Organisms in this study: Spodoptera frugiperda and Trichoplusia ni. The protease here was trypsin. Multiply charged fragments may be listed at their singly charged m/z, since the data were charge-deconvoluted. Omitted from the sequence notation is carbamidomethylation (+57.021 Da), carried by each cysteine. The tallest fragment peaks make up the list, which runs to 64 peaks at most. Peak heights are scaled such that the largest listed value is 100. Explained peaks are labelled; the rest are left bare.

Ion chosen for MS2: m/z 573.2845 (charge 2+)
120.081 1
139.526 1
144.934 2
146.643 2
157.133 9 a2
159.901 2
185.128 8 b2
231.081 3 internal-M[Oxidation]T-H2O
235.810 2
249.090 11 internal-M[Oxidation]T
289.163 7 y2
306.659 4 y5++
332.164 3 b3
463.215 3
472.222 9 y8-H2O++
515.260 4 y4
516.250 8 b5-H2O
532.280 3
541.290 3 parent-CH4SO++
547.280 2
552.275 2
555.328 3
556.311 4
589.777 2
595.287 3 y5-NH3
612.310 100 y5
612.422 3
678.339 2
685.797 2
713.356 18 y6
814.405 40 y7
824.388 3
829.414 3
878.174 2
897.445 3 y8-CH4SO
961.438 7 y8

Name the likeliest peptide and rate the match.
ALM[Oxidation]TTPPENR
Assignment confidence: 0.99

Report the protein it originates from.
RING-type E3 ubiquitin transferase (LOC113504135, A0A7E5WMW4, Trichoplusia ni), residues 342 to 351.

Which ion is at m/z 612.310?
The peak at m/z 612.310 is y5: the last 5 residues (PPENR), charge 1+.

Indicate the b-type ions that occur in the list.
b2 and b3.